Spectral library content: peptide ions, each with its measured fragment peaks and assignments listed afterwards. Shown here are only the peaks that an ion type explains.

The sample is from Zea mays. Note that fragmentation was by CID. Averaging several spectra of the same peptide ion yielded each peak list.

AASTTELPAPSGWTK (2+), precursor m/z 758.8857
<pre>
313.145 | 40 [b4-H2O]
344.176 | 23 [internal TEL]
414.191 | 67 [b5-H2O]
419.170 | 36 [internal STTE]
432.200 | 32 [b5]
445.221 | 22 [internal TTEL]
491.252 | 26 [y4]
543.233 | 125 [b6-H2O]
561.242 | 137 [b6]
578.281 | 26 [y5]
596.274 | 25 [internal PAPSGW]
646.329 | 60 [a7]
656.315 | 145 [b7-H2O]
674.325 | 195 [b7]
675.334 | 289 [y6]
728.353 | 20 [y7-H2O]
746.372 | 62 [y7]
749.867 | 38 [parent-H2O^2+]
825.414 | 27 [y8-H2O]
842.414 | 36 [b9]
843.423 | 999 [y8]
956.506 | 205 [y9]
1085.548 | 106 [y10]
1186.597 | 67 [y11]
</pre>
Confidence: 99%

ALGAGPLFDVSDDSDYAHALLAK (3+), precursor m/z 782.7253
<pre>
313.182 | 210 [b4]
515.349 | 177 [y5]
572.294 | 169 [internal PLFDV]
659.811 | 119 [y12^2+]
703.326 | 310 [y13^2+]
721.340 | 858 [y21^3+]
723.442 | 144 [y7]
727.408 | 143 [b8]
752.865 | 216 [y14^2+]
759.036 | 213 [y22^3+]
777.047 | 222 [parent-NH3^3+]
777.379 | 407 [parent-NH3^3+ M+1]
810.371 | 699 [y15^2+]
883.906 | 495 [y16^2+]
886.493 | 245 [y8]
940.440 | 423 [y17^2+]
988.966 | 787 [y18^2+]
1008.967 | 99 [y19-NH3^2+]
1017.484 | 999 [y19^2+]
1052.995 | 347 [y20^2+]
1081.507 | 879 [y21^2+]
</pre>
Confidence: 99%

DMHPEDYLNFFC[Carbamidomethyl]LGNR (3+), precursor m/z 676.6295
<pre>
346.177 | 236 [y3]
384.130 | 75 [b3]
459.259 | 336 [y4]
558.219 | 142 [b9^2+]
602.264 | 81 [y5-NH3]
619.290 | 999 [y5]
631.752 | 138 [b10^2+]
725.247 | 181 [b6]
766.355 | 842 [y6]
888.308 | 585 [b7]
913.421 | 285 [y7]
1001.389 | 275 [b8]
1010.445 | 53 [y8-NH3]
1027.460 | 205 [y8]
1115.429 | 367 [b9]
1262.494 | 122 [b10]
</pre>
Confidence: 99%